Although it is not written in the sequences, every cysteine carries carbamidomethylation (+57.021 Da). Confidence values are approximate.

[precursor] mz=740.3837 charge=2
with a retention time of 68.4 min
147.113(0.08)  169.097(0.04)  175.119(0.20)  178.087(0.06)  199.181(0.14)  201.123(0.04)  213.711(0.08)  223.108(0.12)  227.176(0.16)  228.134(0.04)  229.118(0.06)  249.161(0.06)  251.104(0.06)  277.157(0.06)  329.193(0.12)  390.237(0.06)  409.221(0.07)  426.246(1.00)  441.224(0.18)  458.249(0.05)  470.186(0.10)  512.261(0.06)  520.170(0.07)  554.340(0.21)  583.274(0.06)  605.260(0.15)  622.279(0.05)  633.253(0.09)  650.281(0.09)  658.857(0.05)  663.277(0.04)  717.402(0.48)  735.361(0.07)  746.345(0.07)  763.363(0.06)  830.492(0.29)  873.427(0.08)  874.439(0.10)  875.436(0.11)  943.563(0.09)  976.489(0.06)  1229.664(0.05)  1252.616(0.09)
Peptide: YSGDNLIYKPPGR - almost certain, 99%
PTMs: none; Calculated monoisotopic mass: 1478.7518 Da; Error: +0.7 ppm; Share of listed intensity explained: 71%; From protein: Endoplasmic reticulum resident protein 44 (Erp44, A6KJF6); Taxon: Rattus norvegicus; Residues whose order the peaks leave open: G3-N5, P11-G12
Ion assignments: 426.246 -> y4; 717.402 -> y6; 830.492 -> y7; 554.340 -> y5; 175.119 -> y1; 227.176 -> int(LI); 199.181 -> int(LI-28); 329.193 -> y3; 223.108 -> a2; 650.281 -> b6; 943.563 -> y8; 633.253 -> b6-17; 746.345 -> b7-17; 409.221 -> y4-17; 520.170 -> b5-17; 390.237 -> int(LIY); 277.157 -> int(IY); 251.104 -> b2; 763.363 -> b7; 249.161 -> int(IY-28); 1229.664 -> y11; 622.279 -> a6; 658.857 -> y12(2+); 228.134 -> int(NL)

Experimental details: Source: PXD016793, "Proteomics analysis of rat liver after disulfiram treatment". In terms of species, the sample is from Rattus norvegicus. Experimental condition: strain: Sprague-Dawley; material: liver; treatment: disulfiram; dose: 100 mg/kg body weight; medium: standard diet; time: 12 weeks. The protease used was trypsin. Precursors were fragmented using HCD; instrument: Q Exactive.